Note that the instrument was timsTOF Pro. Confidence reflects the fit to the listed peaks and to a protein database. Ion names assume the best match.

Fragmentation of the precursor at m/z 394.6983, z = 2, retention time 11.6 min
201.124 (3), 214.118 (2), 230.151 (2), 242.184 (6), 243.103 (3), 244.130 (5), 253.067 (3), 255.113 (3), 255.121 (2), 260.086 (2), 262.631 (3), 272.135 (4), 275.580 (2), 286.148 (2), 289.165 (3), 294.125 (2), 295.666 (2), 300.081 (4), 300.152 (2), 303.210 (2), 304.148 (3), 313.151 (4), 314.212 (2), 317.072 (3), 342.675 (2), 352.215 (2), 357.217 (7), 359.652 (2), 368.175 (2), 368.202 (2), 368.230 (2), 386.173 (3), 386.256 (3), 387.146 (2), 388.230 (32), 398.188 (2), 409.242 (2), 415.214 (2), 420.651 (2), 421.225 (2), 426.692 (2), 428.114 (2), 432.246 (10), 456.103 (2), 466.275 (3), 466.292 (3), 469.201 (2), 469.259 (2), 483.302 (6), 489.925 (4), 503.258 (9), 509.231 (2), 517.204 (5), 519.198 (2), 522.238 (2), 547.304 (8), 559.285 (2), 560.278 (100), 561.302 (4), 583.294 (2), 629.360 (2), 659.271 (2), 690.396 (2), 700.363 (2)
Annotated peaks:
| m/z | ion |
|---|---|
| 289.165 | y2 |
| 388.230 | y3 |
| 503.258 | y4 |
| 560.278 | y5 |
| 272.135 | y2-NH3 |
| 201.124 | a2 |
| 214.118 | int(VN) |
Top candidate: DIGDVNR (0.98)
Modified residues: none
Explained intensity: 48%
Neutral mass: 787.382 Da
Order not shown by the fragments: D1-I2, N6-R7